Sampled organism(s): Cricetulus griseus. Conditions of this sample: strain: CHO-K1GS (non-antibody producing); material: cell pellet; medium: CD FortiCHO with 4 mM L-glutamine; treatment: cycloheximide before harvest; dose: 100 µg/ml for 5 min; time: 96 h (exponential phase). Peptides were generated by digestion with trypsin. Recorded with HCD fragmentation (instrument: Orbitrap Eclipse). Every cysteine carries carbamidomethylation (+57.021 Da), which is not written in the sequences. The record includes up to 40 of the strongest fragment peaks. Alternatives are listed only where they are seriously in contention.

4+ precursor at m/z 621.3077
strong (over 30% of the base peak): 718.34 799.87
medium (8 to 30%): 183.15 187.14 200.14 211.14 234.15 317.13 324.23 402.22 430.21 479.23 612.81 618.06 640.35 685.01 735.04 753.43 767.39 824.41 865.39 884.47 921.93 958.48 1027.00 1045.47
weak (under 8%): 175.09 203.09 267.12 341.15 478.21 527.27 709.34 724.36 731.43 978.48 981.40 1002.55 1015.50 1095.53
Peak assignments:
y2: 234.15
y6: 724.36
y8: 958.48
y9: 1095.53
y12 2+: 718.34
y12 3+: 479.23
y13 2+: 799.87
y14 2+: 865.39
y15 2+: 921.93
y16 2+: 978.48
y17 2+: 1027.00
y17 3+: 685.01
b2: 203.09
b3: 317.13
b4: 430.21
b5: 527.27
b6: 640.35
b7: 753.43
b8: 884.47
y12-H2O 2+: 709.34
a2: 175.09
a4: 402.22
int(IP-CO): 183.15
int(IP): 211.14
int(IPL): 324.23
int(PQD): 341.15
int(PQDH): 478.21
Possible sequences: {"MANIPLLMYPQDHPHSQFQSK": "firm"}
Modified residues: none
Calculated mass: 2481.1933 Da
Precursor error: +3.4 ppm
Precursor neutral mass: 2481.202 Da
Specificity: one end was not made by the enzyme
Residues whose order the peaks leave open: M1-A2, P10-D12, P14-H15, S16-Q19, S20-K21